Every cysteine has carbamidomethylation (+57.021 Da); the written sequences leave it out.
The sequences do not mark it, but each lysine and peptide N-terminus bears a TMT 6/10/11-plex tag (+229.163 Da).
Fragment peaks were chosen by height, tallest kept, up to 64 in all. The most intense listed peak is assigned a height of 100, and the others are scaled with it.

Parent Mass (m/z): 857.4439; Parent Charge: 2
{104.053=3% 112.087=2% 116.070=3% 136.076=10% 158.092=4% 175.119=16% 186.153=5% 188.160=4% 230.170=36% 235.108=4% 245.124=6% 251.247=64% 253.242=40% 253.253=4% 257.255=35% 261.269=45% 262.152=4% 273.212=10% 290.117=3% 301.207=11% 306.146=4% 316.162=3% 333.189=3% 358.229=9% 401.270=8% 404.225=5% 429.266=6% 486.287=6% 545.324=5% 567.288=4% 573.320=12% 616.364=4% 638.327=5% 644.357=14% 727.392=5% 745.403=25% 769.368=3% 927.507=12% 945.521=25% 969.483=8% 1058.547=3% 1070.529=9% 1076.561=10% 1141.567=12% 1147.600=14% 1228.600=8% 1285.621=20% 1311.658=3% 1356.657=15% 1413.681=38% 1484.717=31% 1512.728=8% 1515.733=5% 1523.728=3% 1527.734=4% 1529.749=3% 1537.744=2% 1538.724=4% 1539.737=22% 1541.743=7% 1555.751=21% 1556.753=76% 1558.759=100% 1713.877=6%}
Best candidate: AGAGSATLSMAYAASR
Estimated confidence: secure
Competing matches: none
Modified residues: only the fixed ones
Molecular formula: C69[13C]4H121N20[15N]O24S
Monoisotopic mass: 1712.8719 Da
Precursor mass error: +0.8 ppm
Intensity explained: 46%
Backbone bonds with an ion: 14 of 15
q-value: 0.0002
Measured neutral mass: 1712.873 Da
Residues whose order the peaks leave open: L8-S9
What each peak is: [(1413.681, "y15"), (230.170, "whole tag"), (745.403, "b7"), (945.521, "b9"), (1285.621, "y13"), (175.119, "y1"), (1356.657, "y14"), (1147.600, "b11"), (644.357, "b6"), (573.320, "b5"), (927.507, "b9-H2O"), (1141.567, "y11"), (301.207, "b1"), (136.076, "immonium Y"), (1076.561, "b10"), (273.212, "a1"), (1070.529, "y10"), (358.229, "b2"), (1228.600, "y12"), (969.483, "y9"), (401.270, "a3"), (429.266, "b3"), (486.287, "b4"), (1713.877, "precursor"), (245.124, "y2-NH3"), (727.392, "b7-H2O"), (638.327, "y6"), (404.225, "y4"), (545.324, "a5"), (262.152, "y2"), (616.364, "a6"), (567.288, "y5"), (306.146, "int(AYA)"), (158.092, "y1-NH3"), (235.108, "int(AY)"), (290.117, "int(SMA)"), (769.368, "y7"), (316.162, "y3-NH3"), (104.053, "immonium M"), (1058.547, "b10-H2O"), (333.189, "y3"), (112.087, "immonium R-NH3")]

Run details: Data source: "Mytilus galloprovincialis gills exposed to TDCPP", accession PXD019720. Origin (species): Mytilus galloprovincialis. Conditions of this sample: run type: fraction series; material: gills; mixed conditions: control, solvent control (acetone) and TDCPP 10 µg/L at 7 and 28 days; extract: high pH reversed-phase peptide fraction; fraction: fraction 6. Digestion of the proteins employed trypsin. The instrument in this experiment was LTQ Orbitrap Elite.